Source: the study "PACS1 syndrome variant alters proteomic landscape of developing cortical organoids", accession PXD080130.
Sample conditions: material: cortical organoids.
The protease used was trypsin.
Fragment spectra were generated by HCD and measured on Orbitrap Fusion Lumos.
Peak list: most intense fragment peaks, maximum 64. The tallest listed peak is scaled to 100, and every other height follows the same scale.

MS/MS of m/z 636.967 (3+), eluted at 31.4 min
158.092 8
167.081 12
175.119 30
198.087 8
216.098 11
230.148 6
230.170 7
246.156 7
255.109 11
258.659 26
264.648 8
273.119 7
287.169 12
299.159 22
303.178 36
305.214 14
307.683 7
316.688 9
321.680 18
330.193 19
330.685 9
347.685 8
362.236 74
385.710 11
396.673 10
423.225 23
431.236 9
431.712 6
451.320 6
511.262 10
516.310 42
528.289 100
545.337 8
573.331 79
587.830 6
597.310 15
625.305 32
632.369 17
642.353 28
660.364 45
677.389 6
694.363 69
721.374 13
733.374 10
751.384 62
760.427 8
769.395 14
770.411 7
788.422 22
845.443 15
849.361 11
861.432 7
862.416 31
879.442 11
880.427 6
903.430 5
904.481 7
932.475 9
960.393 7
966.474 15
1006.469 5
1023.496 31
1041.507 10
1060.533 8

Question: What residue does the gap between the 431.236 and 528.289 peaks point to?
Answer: The peaks are 97.053 apart, matching proline (P) with residue mass 97.053.

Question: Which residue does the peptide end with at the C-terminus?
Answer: R = arginine.

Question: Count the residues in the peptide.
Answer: Length: 17 residues.

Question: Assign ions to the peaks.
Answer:
158.092	y1-NH3
175.119	y1
198.087	int. SQ-H2O
216.098	int. SQ
246.156	y2
255.109	int. GSQ-H2O
264.648	y5++
273.119	int. GSQ
299.159	y6-H3PO4++
303.178	y3
305.214	whole tag
347.685	y7-H3PO4++
362.236	b1
396.673	y7++
431.236	y4
511.262	y5-NH3
516.310	b3
528.289	y5
545.337	a4
573.331	b4
597.310	y6-H3PO4
632.369	a5
642.353	b5-H2O
660.364	b5
694.363	y7-H3PO4
751.384	y8-H3PO4
760.427	a6
770.411	b6-H2O
788.422	b6
845.443	b7
849.361	y8
879.442	y9-H3PO4
904.481	a8
932.475	b8
960.393	y9-NH3
966.474	y10-H3PO4
1023.496	y11-H3PO4
1060.533	b9

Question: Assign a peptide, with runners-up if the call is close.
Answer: [TMTpro]-GPGGSQGSQGPS[Phospho]PQGAR
Estimated probability: 99%